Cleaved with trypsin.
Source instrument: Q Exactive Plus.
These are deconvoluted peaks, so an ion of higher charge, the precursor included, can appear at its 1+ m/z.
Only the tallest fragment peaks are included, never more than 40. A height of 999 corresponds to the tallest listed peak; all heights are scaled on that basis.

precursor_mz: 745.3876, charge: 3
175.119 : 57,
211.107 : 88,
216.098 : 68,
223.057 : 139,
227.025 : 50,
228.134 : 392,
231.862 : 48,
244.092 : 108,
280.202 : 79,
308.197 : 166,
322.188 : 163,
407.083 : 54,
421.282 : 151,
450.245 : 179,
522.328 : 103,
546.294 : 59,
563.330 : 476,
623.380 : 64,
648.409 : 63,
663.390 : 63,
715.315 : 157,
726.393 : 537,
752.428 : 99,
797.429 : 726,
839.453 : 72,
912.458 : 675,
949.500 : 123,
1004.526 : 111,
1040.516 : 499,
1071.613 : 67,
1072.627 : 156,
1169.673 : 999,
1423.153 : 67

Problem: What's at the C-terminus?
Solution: Arginine (R).

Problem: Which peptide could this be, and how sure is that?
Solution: INPPILTTESQQDAYLQFR
Estimated probability: 99%
Other candidates: nothing close

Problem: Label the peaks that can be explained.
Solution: y1 (175.12) | b2-NH3 (211.11) | internal SQ (216.10) | b2 (228.13) | internal QD (244.09) | internal PPI (308.20) | y2 (322.19) | internal PPIL (421.28) | y3 (450.25) | internal PPILT (522.33) | y4 (563.33) | internal PPILTT (623.38) | b6 (648.41) | y5 (726.39) | y6 (797.43) | y7 (912.46) | y8 (1040.52)

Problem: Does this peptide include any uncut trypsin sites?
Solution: No missed cleavages.

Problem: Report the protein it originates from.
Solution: Peptidase (NVIE_000010, A0A060HLW8), residues 54 to 72.

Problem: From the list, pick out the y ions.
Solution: y1, y2, y3, y4, y5, y6, y7 and y8.

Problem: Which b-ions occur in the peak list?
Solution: b2 and b6.